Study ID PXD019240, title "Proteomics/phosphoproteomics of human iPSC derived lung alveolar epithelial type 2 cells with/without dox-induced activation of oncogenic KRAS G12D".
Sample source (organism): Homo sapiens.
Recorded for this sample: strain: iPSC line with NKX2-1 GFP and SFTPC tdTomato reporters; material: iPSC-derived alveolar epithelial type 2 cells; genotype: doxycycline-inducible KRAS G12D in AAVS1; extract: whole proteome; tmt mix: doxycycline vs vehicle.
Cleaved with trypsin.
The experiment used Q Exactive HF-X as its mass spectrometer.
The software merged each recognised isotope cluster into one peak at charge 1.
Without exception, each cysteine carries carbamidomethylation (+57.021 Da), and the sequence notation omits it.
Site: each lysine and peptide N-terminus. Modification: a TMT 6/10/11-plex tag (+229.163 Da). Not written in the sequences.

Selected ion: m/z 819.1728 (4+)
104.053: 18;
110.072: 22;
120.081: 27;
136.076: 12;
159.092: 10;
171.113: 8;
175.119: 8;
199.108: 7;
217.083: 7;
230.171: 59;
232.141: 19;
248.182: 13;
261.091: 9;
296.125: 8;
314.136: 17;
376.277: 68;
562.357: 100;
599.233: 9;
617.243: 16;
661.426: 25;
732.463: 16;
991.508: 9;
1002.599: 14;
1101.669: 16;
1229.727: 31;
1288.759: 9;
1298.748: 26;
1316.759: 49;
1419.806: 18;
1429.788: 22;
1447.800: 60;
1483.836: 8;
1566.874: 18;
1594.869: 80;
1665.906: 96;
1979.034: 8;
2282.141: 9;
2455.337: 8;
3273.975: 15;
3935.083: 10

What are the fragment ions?
104.053  imm M
110.072  imm H
120.081  imm F
159.092  imm W
171.113  internal-AV
199.108  internal-PT
217.083  internal-TD
230.171  intact tag
261.091  internal-ME
296.125  internal-PTD-H2O
314.136  internal-PTD
376.277  y1
562.357  y2
617.243  internal-PTDTSD
661.426  y3
732.463  y4
1002.599  b4
1101.669  b5
1229.727  b6
1288.759  a7
1298.748  b7-H2O
1316.759  b7
1419.806  a8
1429.788  b8-H2O
1447.800  b8
1566.874  a9
1594.869  b9
1665.906  b10
1979.034  b13
2282.141  b16

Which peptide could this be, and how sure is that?
HKFMVQSMFAPTDTSDMEAVWK
Confidence in the match: 99%

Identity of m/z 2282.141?
The peak at m/z 2282.141 is the ion b16, which here means the first 16 residues (HKFMVQSMFAPTDTSD), charge 1+.

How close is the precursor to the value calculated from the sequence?
Calculated m/z: 819.1733; error: -0.6 ppm.

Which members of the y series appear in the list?
y1, y2, y3 and y4.

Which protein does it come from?
Vesicle-associated membrane protein-associated protein B/C (VAPB, O95292), residues 86 to 107.